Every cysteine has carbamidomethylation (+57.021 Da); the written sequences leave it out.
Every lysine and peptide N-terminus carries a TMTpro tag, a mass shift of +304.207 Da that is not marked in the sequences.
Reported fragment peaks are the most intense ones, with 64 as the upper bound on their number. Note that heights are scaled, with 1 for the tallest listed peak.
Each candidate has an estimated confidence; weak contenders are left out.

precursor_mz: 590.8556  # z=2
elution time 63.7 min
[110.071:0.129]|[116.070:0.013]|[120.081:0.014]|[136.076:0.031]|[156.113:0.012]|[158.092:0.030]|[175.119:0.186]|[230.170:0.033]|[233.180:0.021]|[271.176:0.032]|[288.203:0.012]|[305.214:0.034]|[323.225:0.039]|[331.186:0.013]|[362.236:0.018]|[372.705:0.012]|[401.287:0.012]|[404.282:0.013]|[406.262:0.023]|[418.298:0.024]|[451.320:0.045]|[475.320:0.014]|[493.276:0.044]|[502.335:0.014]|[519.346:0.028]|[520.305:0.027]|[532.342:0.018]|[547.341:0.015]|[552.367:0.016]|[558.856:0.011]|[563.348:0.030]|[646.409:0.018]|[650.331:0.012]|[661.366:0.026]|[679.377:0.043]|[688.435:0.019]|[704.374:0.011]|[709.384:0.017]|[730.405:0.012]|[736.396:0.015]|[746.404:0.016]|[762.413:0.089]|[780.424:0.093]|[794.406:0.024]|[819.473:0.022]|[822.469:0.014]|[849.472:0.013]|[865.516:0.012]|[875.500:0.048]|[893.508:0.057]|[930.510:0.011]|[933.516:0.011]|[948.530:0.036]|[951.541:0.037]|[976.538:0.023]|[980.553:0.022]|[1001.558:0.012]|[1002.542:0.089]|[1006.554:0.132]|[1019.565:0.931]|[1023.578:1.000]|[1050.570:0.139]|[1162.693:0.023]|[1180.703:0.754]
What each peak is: 175.119 y1 +R | 288.203 y2 +L | 401.287 y3 +L | 502.335 y4 +T | 688.435 y6 +VS | 819.473 y7 +M | 362.236 b1 +G | 493.276 b2 +M | 679.377 b4 +VS | 780.424 b5 +T | 893.508 b6 +L | 158.092 y1-NH3 | 271.176 y2-NH3 | 661.366 b4-H2O | 762.413 b5-H2O | 875.500 b6-H2O | 865.516 a6 | 1180.703 parent | 305.214 intact tag
Best candidate: GMVSTLLR - 99%
Modified residues: only the fixed ones
Precursor error: -0.3 ppm
Bond coverage: 6 of 7
Species: Rattus norvegicus
Neutral mass: 1179.697 Da

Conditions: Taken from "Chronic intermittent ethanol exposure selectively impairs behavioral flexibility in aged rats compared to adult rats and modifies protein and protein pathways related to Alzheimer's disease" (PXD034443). This sample is of Rattus norvegicus origin. Sample conditions: material: hippocampus; time: aged (70 weeks old at start); tmt mix: ethanol gavage and water gavage rats; fraction: 15. The enzyme used for digestion was trypsin. Tandem mass spectra were obtained on Q Exactive HF.